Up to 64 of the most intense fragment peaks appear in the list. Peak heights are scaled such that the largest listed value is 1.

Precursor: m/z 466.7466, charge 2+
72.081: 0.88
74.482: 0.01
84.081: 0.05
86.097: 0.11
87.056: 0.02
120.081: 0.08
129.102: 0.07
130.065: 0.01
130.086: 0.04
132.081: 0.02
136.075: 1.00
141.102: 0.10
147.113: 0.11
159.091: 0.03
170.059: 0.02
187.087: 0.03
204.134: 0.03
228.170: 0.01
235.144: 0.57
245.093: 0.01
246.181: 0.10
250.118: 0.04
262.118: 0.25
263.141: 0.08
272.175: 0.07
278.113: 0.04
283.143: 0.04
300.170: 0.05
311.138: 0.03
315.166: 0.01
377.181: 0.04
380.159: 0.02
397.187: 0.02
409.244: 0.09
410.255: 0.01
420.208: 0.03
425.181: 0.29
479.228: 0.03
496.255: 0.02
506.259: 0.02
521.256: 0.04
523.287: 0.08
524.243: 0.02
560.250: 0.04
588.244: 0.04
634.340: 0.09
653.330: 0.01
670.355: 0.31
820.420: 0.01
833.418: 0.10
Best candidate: VYFNYVK
Est. probability: 0.99
Molecular formula: C47H65N9O11
Monoisotopic mass: 931.4804 Da
Bond coverage: 6 of 6
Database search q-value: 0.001
Protein match: Putative RagB/SusD domain protein (PBR_0605, D8DZJ9)
Residues: 565-571
Stretches of unproven order: none
Interpreted peaks:
147.113: y_1
246.181: y_2
409.244: y_3
523.287: y_4
670.355: y_5
833.418: y_6
263.141: b_2
129.102: y_1-H2O
130.086: y_1-NH3
228.170: y_2-H2O
506.259: y_4-NH3
653.330: y_5-NH3
235.144: a_2
250.118: int NY-CO
262.118: int FN
278.113: int NY
283.143: int YF-CO
311.138: int YF
377.181: int NYV
425.181: int YFN
588.244: int YFNY
72.081: immonium V
84.081: immonium K-NH3
87.056: immonium N
120.081: immonium F
136.075: immonium Y

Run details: Sample species: Segatella baroniae B14. Proteins were cut into peptides with trypsin. These are HCD spectra acquired on Q Exactive HF.